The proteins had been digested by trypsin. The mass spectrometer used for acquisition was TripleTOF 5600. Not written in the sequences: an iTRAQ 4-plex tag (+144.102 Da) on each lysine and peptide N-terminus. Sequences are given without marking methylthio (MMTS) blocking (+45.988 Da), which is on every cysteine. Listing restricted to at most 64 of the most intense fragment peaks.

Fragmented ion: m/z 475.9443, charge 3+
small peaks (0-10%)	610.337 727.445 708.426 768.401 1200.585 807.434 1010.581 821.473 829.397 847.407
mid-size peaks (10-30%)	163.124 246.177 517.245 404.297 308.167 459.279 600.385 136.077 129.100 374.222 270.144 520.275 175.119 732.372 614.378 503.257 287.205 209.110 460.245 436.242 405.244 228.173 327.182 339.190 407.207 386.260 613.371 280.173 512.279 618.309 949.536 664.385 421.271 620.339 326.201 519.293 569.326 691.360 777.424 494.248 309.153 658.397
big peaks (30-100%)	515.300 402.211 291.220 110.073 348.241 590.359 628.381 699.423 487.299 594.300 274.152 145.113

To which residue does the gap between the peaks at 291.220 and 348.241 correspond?
Subtraction gives 57.021, which matches the residue mass of glycine (G) (57.021).

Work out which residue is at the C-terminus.
K (lysine).

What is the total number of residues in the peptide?
The peptide has 10 residues.

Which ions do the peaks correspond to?
y1	291.220
y2	348.241
y4	590.359
b1	274.152
b2	402.211
b3	515.300
b4	628.381
b5	699.423
y3-H2O	459.279
y3-NH3	460.245
a2	374.222
a3	487.299
a4	600.385
H immonium	110.073

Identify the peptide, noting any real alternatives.
EQLLAHLEGK
Conf.: 0.99
Lower-ranked matches: nothing close

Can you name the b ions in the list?
b1, b2, b3, b4 and b5.

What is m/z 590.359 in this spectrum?
You are looking at y4 at m/z 590.359, which corresponds to the last 4 residues (LEGK), charge 1+.